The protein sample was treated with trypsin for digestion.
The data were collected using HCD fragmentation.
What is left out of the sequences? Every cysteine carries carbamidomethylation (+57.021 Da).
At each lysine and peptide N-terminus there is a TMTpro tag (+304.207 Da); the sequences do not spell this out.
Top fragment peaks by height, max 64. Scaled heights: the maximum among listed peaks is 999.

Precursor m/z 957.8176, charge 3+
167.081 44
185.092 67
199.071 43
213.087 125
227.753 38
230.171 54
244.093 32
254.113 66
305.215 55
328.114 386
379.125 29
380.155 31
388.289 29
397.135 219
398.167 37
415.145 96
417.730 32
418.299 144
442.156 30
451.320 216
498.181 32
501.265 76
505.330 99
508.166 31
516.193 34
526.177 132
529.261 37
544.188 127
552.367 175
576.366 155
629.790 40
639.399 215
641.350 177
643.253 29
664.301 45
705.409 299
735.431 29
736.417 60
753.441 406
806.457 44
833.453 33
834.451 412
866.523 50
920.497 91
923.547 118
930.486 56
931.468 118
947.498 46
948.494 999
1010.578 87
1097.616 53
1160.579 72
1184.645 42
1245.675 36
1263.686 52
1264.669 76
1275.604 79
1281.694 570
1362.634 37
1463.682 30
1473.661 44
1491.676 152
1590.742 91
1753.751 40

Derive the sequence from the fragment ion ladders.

At charge 3+, a precursor m/z of 957.8176 gives a neutral mass of 2870.431 Da.

y ladder, starting at 19.018 for water plus a proton, read from the C-terminus:
y1 451.320: +432.302 = K(+304.21)
y2 552.367: +101.047 = T
y3 639.399: +87.032 = S
y4 753.441: +114.042 = N
y5 866.523: +113.082 = L/I
y6 923.547: +57.024 = G
y7 1010.578: +87.031 = S
y8 1097.616: +87.038 = S
y9 1184.645: +87.029 = S
y10 1281.694: +97.049 = P
Difference between MH+ and the last y ion: 1589.74 = a gap of unknown composition

The b ions, taken from the N-terminus, build up from a proton (1.007):
b1 418.299: +417.292 = L/I with the terminal +304.21
b2 505.330: +87.031 = S
b3 576.366: +71.036 = A
b4 705.409: +129.043 = E
b5 834.451: +129.042 = E
b6 948.494: +114.043 = N
b8 1160.579: +212.085 = maybe D + P; order not shown
b9 1275.604: +115.025 = D
b10 1362.634: +87.030 = S
b11 1491.676: +129.042 = E
b12 1590.742: +99.066 = V

Combined: LSAEEN(212.085 Da)DSEVPSSSGLNSTK. These steps give only the mass of each gap. L stands for leucine or isoleucine, which have the same mass.

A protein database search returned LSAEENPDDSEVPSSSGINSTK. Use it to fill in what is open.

The gap of 212.085 is PD, calculated 212.080.
The whole peptide comes to 2870.428 Da, against 2870.431 measured.

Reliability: 0.99
Assigned peaks: b6 at 948.494 | y10 at 1281.694 | b5 at 834.451 | y4 at 753.441 | internal PDD at 328.114 | b4 at 705.409 | y1 at 451.320 | y3 at 639.399 | y10^2 at 641.350 | y2 at 552.367 | b3 at 576.366 | b11 at 1491.676 | b1 at 418.299 | internal PDDSE at 544.188 | internal PD at 213.087 | b6-NH3 at 931.468 | y6 at 923.547 | b2 at 505.330 | internal PDDS at 415.145 | b12 at 1590.742 | a6 at 920.497 | y7 at 1010.578 | b9 at 1275.604 | y10-NH3 at 1264.669 | b8 at 1160.579 | internal PS at 185.092 | y4-NH3 at 736.417 | b6-H2O at 930.486 | whole tag at 305.215 | y8 at 1097.616 | y10-H2O at 1263.686 | y5 at 866.523 | b11-H2O at 1473.661 | a5 at 806.457 | internal PS-H2O at 167.081 | y9 at 1184.645 | internal PSSSGI at 529.261 | b10 at 1362.634 | internal EN at 244.093 | internal NPDD at 442.156 | a11 at 1463.682 | internal PDDSEV at 643.253 | y4-H2O at 735.431